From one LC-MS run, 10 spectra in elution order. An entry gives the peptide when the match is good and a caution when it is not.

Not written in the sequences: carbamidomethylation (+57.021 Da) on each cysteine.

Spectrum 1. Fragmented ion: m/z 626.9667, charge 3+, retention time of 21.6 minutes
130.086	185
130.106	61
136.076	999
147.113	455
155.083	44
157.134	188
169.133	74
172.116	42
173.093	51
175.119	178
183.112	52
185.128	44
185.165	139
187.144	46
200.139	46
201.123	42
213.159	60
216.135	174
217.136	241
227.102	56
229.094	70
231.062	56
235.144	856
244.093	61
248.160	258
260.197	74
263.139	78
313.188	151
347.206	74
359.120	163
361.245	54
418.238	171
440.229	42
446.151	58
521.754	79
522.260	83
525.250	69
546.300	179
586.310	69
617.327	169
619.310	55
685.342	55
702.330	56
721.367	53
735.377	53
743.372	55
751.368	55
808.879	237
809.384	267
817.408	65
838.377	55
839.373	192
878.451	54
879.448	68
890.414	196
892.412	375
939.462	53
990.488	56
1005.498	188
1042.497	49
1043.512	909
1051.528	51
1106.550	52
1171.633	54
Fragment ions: 175.119: y1 | 347.206: y3 | 418.238: y4 | 546.300: y5 | 817.408: y8 | 1043.512: y10 | 522.260: y10++ | 586.310: y11++ | 751.368: y14++ | 808.879: y15++ | 890.414: y16++ | 263.139: b2 | 685.342: y13-NH3++ | 235.144: a2 | 155.083: internal-AT-H2O | 173.093: internal-AT | 216.135: internal-SK | 227.102: internal-PE | 231.062: internal-DN[Deamidated] | 244.093: internal-N[Deamidated]Q | 313.188: internal-SKP | 359.120: internal-DN[Deamidated]Q | 446.151: internal-DN[Deamidated]QS | 136.076: immonium Y | 809.384: y15++ iso1
Hits: {"VYDN[Deamidated]QSKPEEAAQAATR": "very likely, 90%", "VYDNQ[Deamidated]SKPEEAAQAATR": "long shot, 5%"}
Theoretical neutral mass: 1877.8755 Da
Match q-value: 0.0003
Taxon: Myxococcus xanthus

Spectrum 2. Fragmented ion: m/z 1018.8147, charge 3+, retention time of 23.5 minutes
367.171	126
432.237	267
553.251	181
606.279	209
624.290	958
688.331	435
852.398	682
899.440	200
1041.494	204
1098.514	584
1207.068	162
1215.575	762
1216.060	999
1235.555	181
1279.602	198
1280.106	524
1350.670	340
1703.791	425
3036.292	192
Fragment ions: 688.331: y6 | 1041.494: y10 | 1098.514: y11 | 1703.791: y16 | 852.398: y16++ | 1215.575: y23++ | 1279.602: y25++ | 553.251: b5 | 624.290: b6 | 1207.068: y23-NH3++ | 606.279: b6-H2O | 367.171: internal-ATHG | 1280.106: y25++ iso1
Hits: {"WATHGAPAVHNAHPHFSHGPNAAPAETDR isolated at M+1": "very likely, 90%"}
Theoretical neutral mass: 3052.4189 Da
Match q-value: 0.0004
Taxon: Myxococcus xanthus

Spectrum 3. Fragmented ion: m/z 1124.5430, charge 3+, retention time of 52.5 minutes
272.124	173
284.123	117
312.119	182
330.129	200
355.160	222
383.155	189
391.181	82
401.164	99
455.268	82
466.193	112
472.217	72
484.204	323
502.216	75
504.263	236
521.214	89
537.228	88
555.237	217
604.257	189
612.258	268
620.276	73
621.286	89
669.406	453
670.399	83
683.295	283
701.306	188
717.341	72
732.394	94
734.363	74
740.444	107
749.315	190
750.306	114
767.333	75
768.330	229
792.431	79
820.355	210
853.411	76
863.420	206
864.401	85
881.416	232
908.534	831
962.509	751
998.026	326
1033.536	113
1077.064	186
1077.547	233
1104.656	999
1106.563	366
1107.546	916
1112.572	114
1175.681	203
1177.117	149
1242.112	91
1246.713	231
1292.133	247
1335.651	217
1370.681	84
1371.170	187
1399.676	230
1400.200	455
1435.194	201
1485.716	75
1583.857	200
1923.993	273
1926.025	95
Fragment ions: 669.406: y6 | 740.444: y7 | 908.534: y9 | 1104.656: y11 | 1175.681: y12 | 1246.713: y13 | 1583.857: y16 | 792.431: y16++ | 1923.993: y20 | 962.509: y20++ | 998.026: y21++ | 1033.536: y22++ | 1077.064: y23++ | 1112.572: y24++ | 1177.117: y25++ | 1292.133: y27++ | 1335.651: y28++ | 1371.170: y29++ | 1399.676: y30++ | 1435.194: y31++ | 1485.716: y32++ | 330.129: b3 | 401.164: b4 | 502.216: b5 | 701.306: b8 | 455.268: y4-H2O | 312.119: b3-H2O | 383.155: b4-H2O | 484.204: b5-H2O | 555.237: b6-H2O | 612.258: b7-H2O | 683.295: b8-H2O | 272.124: internal-AEA
Hits: {"EAEATAGASTEEASAAPAGDAHEAAPVPAAPVLQGR isolated at M+1": "near certain, 99%"}
Theoretical neutral mass: 3369.6073 Da
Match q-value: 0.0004
Taxon: Myxococcus xanthus

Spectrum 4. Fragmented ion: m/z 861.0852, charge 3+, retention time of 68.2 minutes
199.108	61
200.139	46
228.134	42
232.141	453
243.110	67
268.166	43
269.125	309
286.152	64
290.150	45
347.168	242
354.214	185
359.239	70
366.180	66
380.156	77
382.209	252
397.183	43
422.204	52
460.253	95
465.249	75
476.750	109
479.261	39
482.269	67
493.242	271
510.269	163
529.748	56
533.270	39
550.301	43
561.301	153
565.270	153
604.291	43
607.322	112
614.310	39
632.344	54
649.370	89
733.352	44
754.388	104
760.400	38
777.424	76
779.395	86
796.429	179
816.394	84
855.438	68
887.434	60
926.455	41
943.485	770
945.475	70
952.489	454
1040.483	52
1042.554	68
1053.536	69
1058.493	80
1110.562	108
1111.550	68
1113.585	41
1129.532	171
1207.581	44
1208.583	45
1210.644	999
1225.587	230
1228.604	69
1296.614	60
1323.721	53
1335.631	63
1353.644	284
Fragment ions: 855.438: y9 | 926.455: y10 | 1296.614: y13 | 1353.644: y14 | 1129.532: b12 | 565.270: b12++ | 1228.604: b13 | 1335.631: y14-H2O | 397.183: b4-H2O
Hits: {"GKNN[Deamidated]SLAAAADDVGSPWAIGASEGGHK": "long shot, 15%", "GKN[Deamidated]NSLAAAADDVGSPWAIGASEGGHK": "long shot, 10%"}

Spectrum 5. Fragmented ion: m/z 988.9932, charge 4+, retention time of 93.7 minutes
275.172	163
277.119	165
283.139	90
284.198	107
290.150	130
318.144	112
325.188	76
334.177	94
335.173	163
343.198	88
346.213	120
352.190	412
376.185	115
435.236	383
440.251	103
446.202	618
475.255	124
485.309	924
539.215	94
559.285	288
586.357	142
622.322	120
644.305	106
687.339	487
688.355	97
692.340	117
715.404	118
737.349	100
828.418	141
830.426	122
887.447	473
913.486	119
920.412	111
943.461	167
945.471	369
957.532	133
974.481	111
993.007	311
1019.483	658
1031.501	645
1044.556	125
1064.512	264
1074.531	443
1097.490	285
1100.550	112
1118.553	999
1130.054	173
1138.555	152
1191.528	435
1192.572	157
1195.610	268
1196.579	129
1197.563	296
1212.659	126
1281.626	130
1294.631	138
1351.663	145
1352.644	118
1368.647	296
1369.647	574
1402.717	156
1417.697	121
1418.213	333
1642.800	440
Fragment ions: 275.172: y3 | 485.309: y5 | 586.357: y6 | 715.404: y7 | 830.426: y8 | 887.447: y9 | 974.481: y10 | 1031.501: y11 | 1191.528: y12 | 1642.800: y16 | 943.461: y18++ | 993.007: y19++ | 1074.531: y20++ | 1138.555: y21++ | 1417.697: y26++ | 945.471: y26+++ | 346.213: b3 | 475.255: b4 | 622.322: b5 | 737.349: b6 | 1019.483: b9 | 1118.553: b10 | 1130.054: y21-NH3++ | 1100.550: b10-H2O | 277.119: internal-FE | 283.139: internal-GPQ | 318.144: internal-PGY | 325.188: internal-PQV | 343.198: internal-VDK | 376.185: internal-VFE | 440.251: internal-VDKP | 446.202: internal-PGYQ | 539.215: internal-FEFD | 559.285: internal-PGYQL
Hits: {"VVFEFDGPQVPGYQLQYVDKPIIQCGSGDETPLAGK isolated at M+1": "very likely, 95%"}
Theoretical neutral mass: 3950.9401 Da
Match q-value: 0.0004
Taxon: Myxococcus xanthus

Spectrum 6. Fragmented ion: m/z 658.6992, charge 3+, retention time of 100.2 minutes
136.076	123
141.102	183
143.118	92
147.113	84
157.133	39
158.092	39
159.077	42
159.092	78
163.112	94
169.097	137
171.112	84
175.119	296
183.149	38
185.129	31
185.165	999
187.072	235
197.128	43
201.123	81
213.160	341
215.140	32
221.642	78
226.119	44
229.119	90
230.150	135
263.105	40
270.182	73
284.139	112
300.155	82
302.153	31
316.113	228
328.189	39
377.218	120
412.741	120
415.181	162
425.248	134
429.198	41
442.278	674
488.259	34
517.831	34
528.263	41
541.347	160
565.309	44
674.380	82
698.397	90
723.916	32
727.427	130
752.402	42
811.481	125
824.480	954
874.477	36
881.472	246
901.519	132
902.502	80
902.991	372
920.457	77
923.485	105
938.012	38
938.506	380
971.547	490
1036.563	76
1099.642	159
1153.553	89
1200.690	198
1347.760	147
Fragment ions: 175.119: y1 | 442.278: y4 | 221.642: y4++ | 541.347: y5 | 727.427: y6 | 824.480: y7 | 412.741: y7++ | 971.547: y8 | 1099.642: y9 | 1200.690: y10 | 1347.760: y11 | 674.380: y11++ | 723.916: y12++ | 881.472: y15++ | 938.012: y16++ | 213.160: b2 | 270.182: b3 | 528.263: b5 | 158.092: y1-NH3 | 425.248: y4-NH3 | 185.165: a2 | 143.118: internal-LG-CO | 159.077: internal-GE-CO | 171.112: internal-LG | 187.072: internal-GE | 197.128: internal-VP | 201.123: internal-EV-CO | 229.119: internal-EV | 230.150: internal-TK | 284.139: internal-PW | 300.155: internal-LGE | 316.113: internal-GEE | 377.218: internal-FTK | 415.181: internal-GEEV | 429.198: internal-LGEE | 159.092: immonium W
Hits: {"VLGEEVFTKFPWVPGIR": "near certain, 99%"}
Theoretical neutral mass: 1973.0775 Da
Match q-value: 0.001
Taxon: Myxococcus xanthus

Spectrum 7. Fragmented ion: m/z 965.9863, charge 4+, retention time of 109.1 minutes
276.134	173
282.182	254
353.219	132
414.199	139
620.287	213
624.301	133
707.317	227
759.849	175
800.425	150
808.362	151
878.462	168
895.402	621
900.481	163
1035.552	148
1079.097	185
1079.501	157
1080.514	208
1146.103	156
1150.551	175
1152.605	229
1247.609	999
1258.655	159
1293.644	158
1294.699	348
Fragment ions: 620.287: y5 | 707.317: y6 | 808.362: y7 | 895.402: y8 | 1079.501: y10 | 1150.551: y11 | 1247.609: y12 | 624.301: y12++ | 1258.655: y24++ | 414.199: b4 | 282.182: internal-ALP | 353.219: internal-PALA | 1080.514: y10 iso1
Hits: {"GQVEVGPTYQTALPHIYAVGDVIGFPALASTSMDQAR isolated at M+1": "likely, 65%", "GQVEVGPTYQ[Deamidated]TALPHIYAVGDVIGFPALASTSMDQAR": "long shot, 25%"}
Taxon: Myxococcus xanthus

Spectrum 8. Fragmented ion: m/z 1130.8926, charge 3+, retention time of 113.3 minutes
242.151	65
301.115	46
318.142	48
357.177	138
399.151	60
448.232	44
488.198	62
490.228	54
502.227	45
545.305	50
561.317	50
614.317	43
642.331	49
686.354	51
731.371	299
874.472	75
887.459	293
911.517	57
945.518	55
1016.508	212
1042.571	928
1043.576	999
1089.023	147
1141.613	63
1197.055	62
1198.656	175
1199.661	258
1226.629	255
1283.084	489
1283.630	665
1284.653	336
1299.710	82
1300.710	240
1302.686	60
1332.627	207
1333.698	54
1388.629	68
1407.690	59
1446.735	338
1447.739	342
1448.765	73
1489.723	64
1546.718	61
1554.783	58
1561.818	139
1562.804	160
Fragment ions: 545.305: y4 | 731.371: y6 | 887.459: y8 | 1016.508: y9 | 1226.629: y11 | 642.331: y12++ | 1446.735: y13 | 488.198: b5 | 357.177: y6-H2O++ | 399.151: b4-H2O | 1447.739: y13 iso1
Hits: {"ETDAAFGGLDVLVNNAGQGLYGPLEGVGEEQLR isolated at M+2": "long shot, 35%", "ETDAAFGGLDVLVNN[Deamidated]AGQGLYGPLEGVGEEQLR isolated at M+1": "long shot, 25%", "ETDAAFGGLDVLVN[Deamidated]NAGQGLYGPLEGVGEEQLR isolated at M+1": "long shot, 20%", "ETDAAFGGLDVLVNNAGQ[Deamidated]GLYGPLEGVGEEQLR isolated at M+1": "long shot, 5%"}
Taxon: Myxococcus xanthus

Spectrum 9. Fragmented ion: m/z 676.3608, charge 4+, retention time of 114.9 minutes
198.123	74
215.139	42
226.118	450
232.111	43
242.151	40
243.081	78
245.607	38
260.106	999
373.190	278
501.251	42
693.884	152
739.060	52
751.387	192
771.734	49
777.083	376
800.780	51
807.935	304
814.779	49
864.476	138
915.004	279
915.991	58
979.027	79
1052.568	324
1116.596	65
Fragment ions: 693.884: y12++ | 751.387: y13++ | 807.935: y14++ | 864.476: y15++ | 915.004: y16++ | 979.027: y17++ | 1052.568: y18++ | 1116.596: y19++ | 777.083: y20+++ | 814.779: y21+++ | 260.106: b2 | 373.190: b3 | 243.081: b2-NH3 | 232.111: a2 | 198.123: internal-PQ-CO | 215.139: internal-TL | 226.118: internal-PQ | 242.151: internal-QL
Hits: {"MQLPQFQTLIDIFKRSTSTFGSR isolated at M+1": "very likely, 90%"}
Theoretical neutral mass: 2700.4058 Da
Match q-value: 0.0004
Taxon: Myxococcus xanthus

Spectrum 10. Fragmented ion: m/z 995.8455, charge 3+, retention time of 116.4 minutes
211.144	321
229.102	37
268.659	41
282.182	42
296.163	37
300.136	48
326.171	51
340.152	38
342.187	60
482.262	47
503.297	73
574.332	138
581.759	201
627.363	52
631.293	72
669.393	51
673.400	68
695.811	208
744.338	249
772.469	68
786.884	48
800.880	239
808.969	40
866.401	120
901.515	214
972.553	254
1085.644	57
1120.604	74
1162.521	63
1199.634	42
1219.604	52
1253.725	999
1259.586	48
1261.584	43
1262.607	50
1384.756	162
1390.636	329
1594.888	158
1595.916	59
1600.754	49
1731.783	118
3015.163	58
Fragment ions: 503.297: y4 | 574.332: y5 | 673.400: y6 | 772.469: y7 | 901.515: y8 | 972.553: y9 | 1085.644: y10 | 1253.725: y12 | 627.363: y12++ | 1384.756: y13 | 1594.888: y15 | 229.102: b2 | 300.136: b3 | 1162.521: b11 | 581.759: b11++ | 1261.584: b12 | 631.293: b12++ | 1390.636: b13 | 695.811: b13++ | 744.338: b14++ | 1600.754: b15 | 800.880: b15++ | 1731.783: b16 | 866.401: b16++ | 211.144: internal-PL | 282.182: internal-PAL | 326.171: internal-VEP | 342.187: internal-PLM | 482.262: internal-PALAE
Hits: {"MPAPHAFHSADVEPLMPALAEVVASLQR isolated at M+1": "near certain, 99%"}
Theoretical neutral mass: 2983.5048 Da
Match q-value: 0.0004
Taxon: Myxococcus xanthus

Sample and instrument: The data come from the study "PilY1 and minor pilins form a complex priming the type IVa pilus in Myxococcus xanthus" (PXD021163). This sample is of Myxococcus xanthus DK 1622 origin. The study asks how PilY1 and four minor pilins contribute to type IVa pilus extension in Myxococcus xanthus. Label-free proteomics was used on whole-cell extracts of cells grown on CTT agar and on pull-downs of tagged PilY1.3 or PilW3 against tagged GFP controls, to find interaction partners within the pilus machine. The sample: strain: DK1622 derivative. The proteins had been digested by trypsin. For these measurements the instrument was Q Exactive.